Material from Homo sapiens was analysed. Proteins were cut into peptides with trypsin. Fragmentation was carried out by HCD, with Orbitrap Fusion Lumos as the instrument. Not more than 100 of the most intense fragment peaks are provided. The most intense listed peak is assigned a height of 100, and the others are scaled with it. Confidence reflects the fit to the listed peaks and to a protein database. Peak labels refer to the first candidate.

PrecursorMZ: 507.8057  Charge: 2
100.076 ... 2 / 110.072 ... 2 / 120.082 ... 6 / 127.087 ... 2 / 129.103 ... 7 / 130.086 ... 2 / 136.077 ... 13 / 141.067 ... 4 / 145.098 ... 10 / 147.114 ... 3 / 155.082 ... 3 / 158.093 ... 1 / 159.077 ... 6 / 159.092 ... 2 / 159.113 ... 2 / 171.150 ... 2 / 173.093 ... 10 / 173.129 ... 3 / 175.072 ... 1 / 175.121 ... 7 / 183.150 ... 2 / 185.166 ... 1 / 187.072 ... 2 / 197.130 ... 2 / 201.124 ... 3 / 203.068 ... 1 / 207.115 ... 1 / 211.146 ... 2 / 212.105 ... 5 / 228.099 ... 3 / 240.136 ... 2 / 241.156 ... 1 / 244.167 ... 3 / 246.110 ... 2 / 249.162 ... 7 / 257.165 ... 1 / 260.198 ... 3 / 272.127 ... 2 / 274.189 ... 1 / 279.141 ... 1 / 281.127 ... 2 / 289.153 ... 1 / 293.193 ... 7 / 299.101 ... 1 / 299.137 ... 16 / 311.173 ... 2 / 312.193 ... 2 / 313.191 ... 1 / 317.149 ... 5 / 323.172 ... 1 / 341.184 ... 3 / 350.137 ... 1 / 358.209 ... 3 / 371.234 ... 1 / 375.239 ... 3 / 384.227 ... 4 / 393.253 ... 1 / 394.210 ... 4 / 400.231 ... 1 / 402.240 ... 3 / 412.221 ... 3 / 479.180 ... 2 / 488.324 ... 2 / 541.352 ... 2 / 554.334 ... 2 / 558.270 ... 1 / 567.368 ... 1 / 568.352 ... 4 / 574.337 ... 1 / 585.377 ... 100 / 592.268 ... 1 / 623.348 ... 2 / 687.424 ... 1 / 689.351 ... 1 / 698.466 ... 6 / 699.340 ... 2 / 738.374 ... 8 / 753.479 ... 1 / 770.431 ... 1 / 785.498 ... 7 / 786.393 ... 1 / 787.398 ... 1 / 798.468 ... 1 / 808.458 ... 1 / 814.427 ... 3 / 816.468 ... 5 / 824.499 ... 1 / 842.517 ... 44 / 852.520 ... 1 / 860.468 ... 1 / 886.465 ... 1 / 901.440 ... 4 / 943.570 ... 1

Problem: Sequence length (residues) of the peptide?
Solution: It contains 10 residues.

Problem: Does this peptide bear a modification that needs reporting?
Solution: No modification to report.

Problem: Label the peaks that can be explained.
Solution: {"y1+ +R": 175.12, "y2+ +V": 274.19, "y3+ +T": 375.24, "y4+ +I": 488.32, "y5+ +P": 585.38, "y5++": 293.19, "y6+ +I": 698.47, "y7+ +S": 785.50, "y7++": 393.25, "y8+ +G": 842.52, "y9+ +T": 943.57, "b2+ +AT": 173.09, "b4+ +GS": 317.15, "y1-NH3+": 158.09, "y2-NH3+": 257.17, "y3-NH3+": 358.21, "y5-H2O+": 567.37, "y5-NH3+": 568.35, "y8-H2O+": 824.50, "b2-H2O+": 155.08, "b3-H2O+": 212.11, "b4-H2O+": 299.14, "b5-H2O+": 412.22, "a2+": 145.10, "a4+": 289.15, "TG-H2O internal": 141.07, "TG internal": 159.08, "SI-CO internal": 173.13, "IP-CO internal": 183.15, "SI internal": 201.12, "IP internal": 211.15, "TGS-H2O internal": 228.10, "TGS internal": 246.11, "PIT internal": 312.19}

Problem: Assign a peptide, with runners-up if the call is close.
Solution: ATGSIPITVR - 0.99

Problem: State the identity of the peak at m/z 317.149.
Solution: mz=317.149; ion=b4+; description=the first 4 residues (ATGS), charge 1+

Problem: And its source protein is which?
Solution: DNA replication licensing factor MCM2 (MCM2, P49736), residues 756 to 765.